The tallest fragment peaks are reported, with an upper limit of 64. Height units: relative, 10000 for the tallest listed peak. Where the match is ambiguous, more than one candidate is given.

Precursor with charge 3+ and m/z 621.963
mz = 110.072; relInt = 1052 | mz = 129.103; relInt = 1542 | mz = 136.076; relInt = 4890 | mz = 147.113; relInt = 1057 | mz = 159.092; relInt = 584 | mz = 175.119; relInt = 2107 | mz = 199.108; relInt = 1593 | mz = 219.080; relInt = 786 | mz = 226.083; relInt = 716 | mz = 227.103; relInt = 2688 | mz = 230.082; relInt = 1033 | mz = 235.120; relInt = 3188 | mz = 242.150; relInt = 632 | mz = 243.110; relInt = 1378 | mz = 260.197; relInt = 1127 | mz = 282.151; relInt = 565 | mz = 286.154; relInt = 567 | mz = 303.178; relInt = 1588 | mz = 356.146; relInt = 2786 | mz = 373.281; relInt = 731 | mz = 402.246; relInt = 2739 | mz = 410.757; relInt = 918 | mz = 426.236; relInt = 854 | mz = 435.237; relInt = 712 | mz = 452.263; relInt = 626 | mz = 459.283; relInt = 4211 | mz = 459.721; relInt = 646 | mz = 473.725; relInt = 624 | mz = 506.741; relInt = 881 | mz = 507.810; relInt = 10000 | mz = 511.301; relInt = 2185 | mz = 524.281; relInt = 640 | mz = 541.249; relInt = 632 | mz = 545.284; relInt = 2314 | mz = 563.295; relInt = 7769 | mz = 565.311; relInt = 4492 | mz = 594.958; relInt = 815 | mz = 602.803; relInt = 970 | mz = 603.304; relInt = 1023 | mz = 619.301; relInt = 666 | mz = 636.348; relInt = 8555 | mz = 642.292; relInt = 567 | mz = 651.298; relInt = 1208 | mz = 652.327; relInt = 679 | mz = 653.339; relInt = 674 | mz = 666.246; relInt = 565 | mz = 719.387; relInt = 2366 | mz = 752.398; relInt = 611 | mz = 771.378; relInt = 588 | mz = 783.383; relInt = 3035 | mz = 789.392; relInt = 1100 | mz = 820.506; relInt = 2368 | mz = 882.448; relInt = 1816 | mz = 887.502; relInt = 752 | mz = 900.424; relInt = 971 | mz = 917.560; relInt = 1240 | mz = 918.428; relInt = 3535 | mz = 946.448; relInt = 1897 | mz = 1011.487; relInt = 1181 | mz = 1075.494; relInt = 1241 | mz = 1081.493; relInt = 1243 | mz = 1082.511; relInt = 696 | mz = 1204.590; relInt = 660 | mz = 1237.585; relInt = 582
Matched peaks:
* 175.119 = y1
* 303.178 = y2
* 402.246 = y3
* 565.311 = y4
* 636.348 = y5
* 783.383 = y6
* 946.448 = y7
* 473.725 = y7++
* 1075.494 = y8
* 651.298 = y10++
* 235.120 = b2
* 435.237 = b4
* 563.295 = b5
* 282.151 = b5++
* 789.392 = b7
* 918.428 = b8
* 459.721 = b8++
* 1081.493 = b9
* 541.249 = b9++
* 286.154 = y2-NH3
* 719.387 = y6-CH4SO
* 882.448 = y7-CH4SO
* 1011.487 = y8-CH4SO
* 1237.585 = y10-CH4SO
* 619.301 = y10-CH4SO++
* 642.292 = y10-H2O++
* 545.284 = b5-H2O
* 771.378 = b7-H2O
* 900.424 = b8-H2O
* 199.108 = int PE-CO
* 219.080 = int M(ox)A
* 227.103 = int PE
* 242.150 = int LQ
* 356.146 = int PEE
* 426.236 = int PSLQ
* 652.327 = int PSLQPE
* 666.246 = int PEEYM(ox)
* 110.072 = H immonium
* 136.076 = Y immonium
Peptide: HPSLQPEEYM(ox)AYVQR
Match confidence: confident
PTMs: oxidation on M10
Calculated monoisotopic mass: 1862.8621 Da
Protein: Protein OS-9 (OS9, Q13438)
Position in protein: 247-261

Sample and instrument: Species sampled: Homo sapiens. Precursors were fragmented using HCD.